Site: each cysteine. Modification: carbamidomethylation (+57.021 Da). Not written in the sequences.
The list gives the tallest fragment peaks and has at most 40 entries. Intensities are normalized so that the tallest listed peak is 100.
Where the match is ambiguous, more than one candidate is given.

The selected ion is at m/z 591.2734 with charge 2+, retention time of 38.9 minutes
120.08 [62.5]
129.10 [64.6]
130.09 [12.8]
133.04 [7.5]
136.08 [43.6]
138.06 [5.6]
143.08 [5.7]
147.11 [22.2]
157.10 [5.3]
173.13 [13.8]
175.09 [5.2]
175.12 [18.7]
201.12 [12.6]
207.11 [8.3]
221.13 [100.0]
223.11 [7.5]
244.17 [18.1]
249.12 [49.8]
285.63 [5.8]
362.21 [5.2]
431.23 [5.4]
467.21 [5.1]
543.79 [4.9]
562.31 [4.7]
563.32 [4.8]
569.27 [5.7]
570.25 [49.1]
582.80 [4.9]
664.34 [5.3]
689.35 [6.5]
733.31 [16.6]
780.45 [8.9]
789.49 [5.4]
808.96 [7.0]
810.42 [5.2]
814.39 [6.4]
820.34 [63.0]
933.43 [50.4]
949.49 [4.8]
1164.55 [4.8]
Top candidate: no peptide assigned
Neutral mass: 1180.532 Da

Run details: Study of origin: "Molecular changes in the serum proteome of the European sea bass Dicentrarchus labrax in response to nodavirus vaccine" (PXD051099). Origin (species): Dicentrarchus labrax. Experimental condition: material: blood serum. Proteins were subjected to digestion with trypsin. The instrument was Orbitrap Exploris 480.